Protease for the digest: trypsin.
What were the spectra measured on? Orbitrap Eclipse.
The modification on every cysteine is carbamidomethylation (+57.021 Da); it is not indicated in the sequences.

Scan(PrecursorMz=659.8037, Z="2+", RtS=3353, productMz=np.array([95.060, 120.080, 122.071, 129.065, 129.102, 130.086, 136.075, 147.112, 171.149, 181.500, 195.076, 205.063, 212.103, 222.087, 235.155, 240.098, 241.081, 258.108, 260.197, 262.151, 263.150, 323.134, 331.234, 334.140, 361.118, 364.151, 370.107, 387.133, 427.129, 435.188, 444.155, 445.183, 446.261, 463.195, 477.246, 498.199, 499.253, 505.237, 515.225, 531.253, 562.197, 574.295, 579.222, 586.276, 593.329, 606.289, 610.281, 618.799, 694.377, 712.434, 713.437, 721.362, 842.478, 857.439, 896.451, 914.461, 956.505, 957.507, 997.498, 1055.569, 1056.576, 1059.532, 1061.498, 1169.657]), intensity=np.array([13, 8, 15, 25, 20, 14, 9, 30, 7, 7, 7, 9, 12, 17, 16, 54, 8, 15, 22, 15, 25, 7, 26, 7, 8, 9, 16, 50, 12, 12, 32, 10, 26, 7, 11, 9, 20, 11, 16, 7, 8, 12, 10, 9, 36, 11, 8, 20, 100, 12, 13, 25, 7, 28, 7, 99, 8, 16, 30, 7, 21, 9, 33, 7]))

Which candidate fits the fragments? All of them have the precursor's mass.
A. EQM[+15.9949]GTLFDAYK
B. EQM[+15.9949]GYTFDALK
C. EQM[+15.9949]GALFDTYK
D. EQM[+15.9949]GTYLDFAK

EQM[+15.9949]GYTFDALK, candidate B. Compare the matched b and y ions: 6 for A, 11 for B, 6 for C and 7 for D.

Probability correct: 99%
Ions assigned: y6 694.377, y8 914.461, b2-H2O 240.098, b3-H2O 387.133, y5 593.329, y9 1061.498, b4-H2O 444.155, y9-CH4SO 997.498, y1 147.112, y7 857.439, y4 446.261, y3 331.234, y2 260.197, y9-CH4SO 2+ 499.253, y1-H2O 129.102, b2 258.108, y1-NH3 130.086, int(TFDA) 435.188, int(TFD) 364.151, int(M[+15.9949]G) 205.063, immonium Y 136.075, y10-H2O 2+ 586.276, b2-NH3 241.081, immonium F 120.080, y8-H2O 896.451, y9 2+ 531.253, int(FDA) 334.140